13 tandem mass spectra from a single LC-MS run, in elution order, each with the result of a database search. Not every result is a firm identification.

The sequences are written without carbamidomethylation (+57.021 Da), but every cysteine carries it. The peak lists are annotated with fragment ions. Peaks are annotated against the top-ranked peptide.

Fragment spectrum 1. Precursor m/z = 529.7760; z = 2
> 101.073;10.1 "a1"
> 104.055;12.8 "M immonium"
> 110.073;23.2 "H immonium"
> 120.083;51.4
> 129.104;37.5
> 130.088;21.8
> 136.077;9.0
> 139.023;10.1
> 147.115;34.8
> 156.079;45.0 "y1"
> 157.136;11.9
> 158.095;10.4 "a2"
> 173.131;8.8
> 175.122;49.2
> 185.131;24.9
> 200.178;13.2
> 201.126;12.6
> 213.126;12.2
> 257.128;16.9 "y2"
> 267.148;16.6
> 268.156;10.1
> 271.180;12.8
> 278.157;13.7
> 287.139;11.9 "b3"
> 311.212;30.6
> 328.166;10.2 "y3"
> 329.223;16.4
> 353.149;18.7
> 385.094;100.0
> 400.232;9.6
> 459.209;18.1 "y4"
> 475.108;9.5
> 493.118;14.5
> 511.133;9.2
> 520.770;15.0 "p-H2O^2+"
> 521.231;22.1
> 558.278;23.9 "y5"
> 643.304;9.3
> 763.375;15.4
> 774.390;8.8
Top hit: QGTTIVMATH
How sure: 0.99

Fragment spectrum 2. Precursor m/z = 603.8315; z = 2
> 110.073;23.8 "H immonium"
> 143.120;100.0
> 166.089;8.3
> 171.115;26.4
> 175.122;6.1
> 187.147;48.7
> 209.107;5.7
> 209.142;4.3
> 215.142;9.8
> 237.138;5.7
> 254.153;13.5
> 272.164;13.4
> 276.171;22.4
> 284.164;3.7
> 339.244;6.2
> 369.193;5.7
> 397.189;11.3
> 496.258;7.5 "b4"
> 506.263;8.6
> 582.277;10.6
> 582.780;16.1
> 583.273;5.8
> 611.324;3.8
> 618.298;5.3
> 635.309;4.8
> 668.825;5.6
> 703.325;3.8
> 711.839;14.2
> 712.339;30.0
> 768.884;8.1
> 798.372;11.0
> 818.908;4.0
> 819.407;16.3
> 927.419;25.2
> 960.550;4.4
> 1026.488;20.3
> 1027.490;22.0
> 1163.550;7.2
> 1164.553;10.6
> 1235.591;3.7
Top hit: FYGKLTDHPK isolated at M+1
How sure: 0.35

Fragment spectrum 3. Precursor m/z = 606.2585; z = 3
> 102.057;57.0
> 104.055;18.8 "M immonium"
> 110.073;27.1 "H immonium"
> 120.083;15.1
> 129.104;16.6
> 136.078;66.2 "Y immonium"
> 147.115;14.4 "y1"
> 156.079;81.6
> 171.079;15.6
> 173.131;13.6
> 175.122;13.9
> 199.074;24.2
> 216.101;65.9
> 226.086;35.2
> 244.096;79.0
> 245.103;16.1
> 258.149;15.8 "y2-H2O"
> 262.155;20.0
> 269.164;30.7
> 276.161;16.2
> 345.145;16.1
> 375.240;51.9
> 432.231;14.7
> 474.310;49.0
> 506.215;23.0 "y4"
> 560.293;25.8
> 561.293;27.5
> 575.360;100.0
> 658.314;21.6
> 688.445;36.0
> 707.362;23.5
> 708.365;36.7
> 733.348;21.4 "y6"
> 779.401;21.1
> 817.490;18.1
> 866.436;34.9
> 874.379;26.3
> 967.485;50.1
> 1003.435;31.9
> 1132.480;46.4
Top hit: YWMHN(deam)GYMNIDDEK
How sure: 0.45

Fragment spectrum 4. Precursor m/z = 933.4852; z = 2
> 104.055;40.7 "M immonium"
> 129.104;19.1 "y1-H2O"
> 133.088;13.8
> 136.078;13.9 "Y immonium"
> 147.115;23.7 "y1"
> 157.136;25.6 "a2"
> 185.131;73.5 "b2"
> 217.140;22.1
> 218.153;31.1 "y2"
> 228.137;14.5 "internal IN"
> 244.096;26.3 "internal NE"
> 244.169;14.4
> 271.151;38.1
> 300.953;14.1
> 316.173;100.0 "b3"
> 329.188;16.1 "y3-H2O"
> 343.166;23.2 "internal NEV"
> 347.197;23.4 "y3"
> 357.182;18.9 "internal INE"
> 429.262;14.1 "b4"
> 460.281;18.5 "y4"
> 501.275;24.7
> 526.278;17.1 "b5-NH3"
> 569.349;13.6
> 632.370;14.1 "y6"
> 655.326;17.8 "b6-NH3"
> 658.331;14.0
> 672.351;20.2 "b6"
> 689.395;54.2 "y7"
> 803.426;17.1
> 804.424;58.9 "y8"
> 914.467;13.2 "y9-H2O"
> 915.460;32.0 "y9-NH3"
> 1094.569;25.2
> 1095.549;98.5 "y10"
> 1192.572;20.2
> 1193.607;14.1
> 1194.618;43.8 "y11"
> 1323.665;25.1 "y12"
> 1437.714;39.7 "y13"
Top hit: ALMINEVYQN(deam)GTALEAK
How sure: 0.99

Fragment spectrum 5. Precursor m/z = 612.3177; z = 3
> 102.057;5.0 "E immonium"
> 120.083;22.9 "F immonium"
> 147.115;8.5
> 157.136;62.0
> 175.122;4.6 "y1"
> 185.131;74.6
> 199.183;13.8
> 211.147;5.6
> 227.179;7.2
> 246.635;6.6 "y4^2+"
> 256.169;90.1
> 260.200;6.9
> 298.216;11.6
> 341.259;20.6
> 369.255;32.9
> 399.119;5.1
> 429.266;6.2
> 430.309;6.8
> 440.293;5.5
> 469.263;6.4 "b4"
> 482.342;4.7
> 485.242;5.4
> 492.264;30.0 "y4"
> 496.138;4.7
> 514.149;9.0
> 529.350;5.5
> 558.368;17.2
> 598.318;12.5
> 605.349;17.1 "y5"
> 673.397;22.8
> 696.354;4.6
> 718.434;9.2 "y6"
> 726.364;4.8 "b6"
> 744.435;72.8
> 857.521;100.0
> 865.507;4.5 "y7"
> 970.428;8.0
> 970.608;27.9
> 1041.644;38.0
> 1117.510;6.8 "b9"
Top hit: HFALEQEDFILPGYR
How sure: 0.90

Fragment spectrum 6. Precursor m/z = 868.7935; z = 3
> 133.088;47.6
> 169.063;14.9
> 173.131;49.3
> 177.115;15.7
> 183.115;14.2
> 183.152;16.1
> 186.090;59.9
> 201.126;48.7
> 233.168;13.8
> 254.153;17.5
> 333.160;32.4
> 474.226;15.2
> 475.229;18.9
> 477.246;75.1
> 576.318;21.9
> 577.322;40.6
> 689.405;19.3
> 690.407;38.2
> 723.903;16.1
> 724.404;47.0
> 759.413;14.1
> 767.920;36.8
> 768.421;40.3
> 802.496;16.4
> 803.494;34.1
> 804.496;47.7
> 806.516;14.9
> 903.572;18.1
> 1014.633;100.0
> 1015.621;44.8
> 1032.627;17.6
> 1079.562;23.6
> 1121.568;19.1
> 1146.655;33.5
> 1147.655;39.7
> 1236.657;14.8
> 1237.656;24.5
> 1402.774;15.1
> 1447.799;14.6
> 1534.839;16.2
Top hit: unassigned

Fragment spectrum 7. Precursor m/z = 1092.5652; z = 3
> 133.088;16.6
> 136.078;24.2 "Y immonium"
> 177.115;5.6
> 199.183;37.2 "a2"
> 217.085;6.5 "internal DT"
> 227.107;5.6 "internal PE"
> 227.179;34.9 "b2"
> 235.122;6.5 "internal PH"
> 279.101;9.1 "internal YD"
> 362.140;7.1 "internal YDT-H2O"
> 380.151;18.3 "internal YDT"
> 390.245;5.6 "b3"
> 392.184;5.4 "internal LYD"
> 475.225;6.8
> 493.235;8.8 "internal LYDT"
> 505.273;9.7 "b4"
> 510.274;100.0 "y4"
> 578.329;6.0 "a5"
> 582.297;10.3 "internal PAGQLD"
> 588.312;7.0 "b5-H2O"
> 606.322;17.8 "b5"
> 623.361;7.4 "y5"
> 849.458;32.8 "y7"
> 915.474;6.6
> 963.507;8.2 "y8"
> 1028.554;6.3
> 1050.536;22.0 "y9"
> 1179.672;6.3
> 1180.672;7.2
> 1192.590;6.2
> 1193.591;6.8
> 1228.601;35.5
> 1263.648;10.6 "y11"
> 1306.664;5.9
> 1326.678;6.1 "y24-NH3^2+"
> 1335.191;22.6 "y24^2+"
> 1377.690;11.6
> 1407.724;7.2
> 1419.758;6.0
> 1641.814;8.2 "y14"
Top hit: LLYDTPAGQLDYGIITNYNVSNPEIPHEK isolated at M+1
How sure: 0.90

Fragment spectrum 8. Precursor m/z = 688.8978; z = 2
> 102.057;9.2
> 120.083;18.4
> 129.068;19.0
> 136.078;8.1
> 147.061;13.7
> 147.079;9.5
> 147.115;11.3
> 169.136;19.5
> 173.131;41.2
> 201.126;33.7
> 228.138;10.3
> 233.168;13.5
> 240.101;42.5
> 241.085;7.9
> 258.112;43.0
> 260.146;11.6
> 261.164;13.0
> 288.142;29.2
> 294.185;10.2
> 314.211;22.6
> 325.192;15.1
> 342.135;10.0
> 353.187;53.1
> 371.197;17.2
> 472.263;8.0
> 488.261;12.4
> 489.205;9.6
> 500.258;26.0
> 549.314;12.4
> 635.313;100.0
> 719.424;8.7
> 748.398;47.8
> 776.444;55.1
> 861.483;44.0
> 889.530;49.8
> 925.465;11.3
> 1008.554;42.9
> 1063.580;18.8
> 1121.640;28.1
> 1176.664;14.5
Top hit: unassigned

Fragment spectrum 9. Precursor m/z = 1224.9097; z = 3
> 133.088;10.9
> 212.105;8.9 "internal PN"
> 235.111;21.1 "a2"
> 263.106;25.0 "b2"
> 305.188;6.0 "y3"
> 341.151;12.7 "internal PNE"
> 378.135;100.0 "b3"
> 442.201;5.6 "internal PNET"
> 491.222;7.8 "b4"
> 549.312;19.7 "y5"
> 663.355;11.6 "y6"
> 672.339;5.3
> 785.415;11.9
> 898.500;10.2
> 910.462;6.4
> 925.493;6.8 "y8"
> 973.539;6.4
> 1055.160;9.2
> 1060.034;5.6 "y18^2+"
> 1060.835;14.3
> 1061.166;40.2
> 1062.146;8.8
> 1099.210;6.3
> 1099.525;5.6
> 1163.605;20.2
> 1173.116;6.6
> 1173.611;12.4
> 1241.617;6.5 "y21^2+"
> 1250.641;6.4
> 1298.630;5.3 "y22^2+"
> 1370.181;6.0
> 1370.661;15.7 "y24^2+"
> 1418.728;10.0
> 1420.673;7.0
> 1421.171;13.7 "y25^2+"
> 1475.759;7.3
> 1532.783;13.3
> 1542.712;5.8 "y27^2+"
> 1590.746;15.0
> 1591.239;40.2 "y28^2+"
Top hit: DFDLPNETGSNFTDN(deam)YREPEGLAYYVNPFTGK isolated at M+1
How sure: 0.80
Runners-up: DFDLPNETGSN(deam)FTDNYREPEGLAYYVNPFTGK isolated at M+1 (0.10)

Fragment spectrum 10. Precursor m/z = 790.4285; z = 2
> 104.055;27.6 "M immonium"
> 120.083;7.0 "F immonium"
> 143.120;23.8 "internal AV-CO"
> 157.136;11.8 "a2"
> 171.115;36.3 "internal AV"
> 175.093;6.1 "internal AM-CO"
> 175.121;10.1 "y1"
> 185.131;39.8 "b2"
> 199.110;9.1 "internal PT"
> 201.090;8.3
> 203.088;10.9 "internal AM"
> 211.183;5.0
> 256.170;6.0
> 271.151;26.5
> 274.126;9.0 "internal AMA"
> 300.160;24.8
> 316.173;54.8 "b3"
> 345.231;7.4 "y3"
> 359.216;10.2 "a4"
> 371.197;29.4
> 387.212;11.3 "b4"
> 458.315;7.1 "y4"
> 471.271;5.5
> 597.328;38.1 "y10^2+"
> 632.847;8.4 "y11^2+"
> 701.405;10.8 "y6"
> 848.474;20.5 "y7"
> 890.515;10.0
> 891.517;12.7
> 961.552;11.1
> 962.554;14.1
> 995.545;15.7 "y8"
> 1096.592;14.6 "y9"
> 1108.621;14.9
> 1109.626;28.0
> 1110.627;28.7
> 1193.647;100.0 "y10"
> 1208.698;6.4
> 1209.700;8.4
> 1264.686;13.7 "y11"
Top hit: LAMAPTFFNEIAVR
How sure: 0.99

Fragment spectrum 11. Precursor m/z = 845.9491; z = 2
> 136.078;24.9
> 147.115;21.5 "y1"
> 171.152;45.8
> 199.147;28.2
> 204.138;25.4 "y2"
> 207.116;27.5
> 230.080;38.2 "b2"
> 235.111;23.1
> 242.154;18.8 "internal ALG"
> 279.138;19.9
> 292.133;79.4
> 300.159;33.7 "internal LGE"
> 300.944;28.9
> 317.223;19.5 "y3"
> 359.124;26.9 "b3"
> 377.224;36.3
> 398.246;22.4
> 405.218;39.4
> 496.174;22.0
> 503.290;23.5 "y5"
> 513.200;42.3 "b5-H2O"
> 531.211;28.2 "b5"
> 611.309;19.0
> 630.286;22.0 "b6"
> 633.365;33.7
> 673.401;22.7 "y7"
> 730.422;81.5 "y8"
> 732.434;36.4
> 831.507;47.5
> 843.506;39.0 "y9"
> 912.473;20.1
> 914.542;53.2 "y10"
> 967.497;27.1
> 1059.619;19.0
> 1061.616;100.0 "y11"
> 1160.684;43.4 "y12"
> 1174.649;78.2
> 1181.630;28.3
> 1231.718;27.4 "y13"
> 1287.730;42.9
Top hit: N(deam)NETAVFALGGLGEIGK
How sure: 0.55
Runners-up: NN(deam)ETAVFALGGLGEIGK (0.45)
The doubt is over which residue is modified.

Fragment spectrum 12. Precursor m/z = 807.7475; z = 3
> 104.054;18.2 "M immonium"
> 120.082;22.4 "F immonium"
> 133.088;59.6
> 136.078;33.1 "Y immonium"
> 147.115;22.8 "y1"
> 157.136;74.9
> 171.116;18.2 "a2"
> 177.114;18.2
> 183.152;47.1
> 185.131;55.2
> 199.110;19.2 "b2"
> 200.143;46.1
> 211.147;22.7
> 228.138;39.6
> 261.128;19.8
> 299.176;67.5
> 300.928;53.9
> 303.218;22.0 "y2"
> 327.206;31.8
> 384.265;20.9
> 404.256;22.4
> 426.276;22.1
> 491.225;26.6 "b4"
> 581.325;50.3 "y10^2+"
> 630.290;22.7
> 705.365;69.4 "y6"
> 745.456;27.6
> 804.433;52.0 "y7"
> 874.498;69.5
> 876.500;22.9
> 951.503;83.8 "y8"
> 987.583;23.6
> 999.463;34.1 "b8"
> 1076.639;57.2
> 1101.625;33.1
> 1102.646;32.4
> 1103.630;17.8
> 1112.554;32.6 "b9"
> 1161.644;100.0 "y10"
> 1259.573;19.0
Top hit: TPYELTYMLM(ox)PLFVSEADRK isolated at M+1
How sure: 0.85

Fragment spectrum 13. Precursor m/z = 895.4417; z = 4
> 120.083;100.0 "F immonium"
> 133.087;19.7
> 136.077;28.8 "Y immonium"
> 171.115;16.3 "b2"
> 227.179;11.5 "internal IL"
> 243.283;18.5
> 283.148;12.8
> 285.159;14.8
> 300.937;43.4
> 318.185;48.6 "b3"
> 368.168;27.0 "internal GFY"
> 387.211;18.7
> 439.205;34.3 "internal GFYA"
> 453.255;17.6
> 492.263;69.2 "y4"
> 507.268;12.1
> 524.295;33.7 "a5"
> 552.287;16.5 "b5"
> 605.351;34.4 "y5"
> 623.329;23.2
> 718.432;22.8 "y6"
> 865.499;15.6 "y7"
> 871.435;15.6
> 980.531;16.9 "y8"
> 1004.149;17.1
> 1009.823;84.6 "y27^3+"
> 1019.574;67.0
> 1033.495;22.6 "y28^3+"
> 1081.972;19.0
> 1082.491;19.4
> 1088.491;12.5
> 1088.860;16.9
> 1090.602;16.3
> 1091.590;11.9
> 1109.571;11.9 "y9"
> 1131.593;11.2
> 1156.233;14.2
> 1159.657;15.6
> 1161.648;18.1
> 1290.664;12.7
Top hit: LGFYAPTAGQEASQLATHFALEQEDFILPGYR + a calcium ion in place of two protons (+37.947 Da) (site open)
How sure: 0.40

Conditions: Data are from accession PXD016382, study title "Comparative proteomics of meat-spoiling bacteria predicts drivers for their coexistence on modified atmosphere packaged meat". Experimental condition: material: bacterial cells; medium: meat simulation medium; time: exponential growth phase. Digestion was done with trypsin. Fragmentation was carried out by HCD, with Q Exactive HF-X as the instrument.